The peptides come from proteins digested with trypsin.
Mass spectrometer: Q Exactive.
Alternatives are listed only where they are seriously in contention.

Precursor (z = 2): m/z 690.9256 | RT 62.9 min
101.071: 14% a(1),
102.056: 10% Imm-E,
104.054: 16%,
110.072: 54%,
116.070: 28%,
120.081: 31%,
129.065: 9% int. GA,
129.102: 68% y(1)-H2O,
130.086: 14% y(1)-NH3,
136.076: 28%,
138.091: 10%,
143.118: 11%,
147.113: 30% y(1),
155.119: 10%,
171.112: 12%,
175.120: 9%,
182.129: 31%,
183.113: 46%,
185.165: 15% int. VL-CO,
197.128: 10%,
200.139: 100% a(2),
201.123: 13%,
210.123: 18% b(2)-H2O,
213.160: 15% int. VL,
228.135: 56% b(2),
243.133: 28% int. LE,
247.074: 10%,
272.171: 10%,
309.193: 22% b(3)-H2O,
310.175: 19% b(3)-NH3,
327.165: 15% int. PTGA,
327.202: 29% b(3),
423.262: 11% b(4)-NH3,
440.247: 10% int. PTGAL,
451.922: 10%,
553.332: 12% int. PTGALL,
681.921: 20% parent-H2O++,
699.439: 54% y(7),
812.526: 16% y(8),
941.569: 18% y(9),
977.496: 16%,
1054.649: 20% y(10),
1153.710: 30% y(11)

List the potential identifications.
* QVVLELPTGALLK: 0.99

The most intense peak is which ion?
m/z 200.139 is identified as a(2), representing the first 2 residues (QV), charge 1+, minus CO.

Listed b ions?
b2 and b3.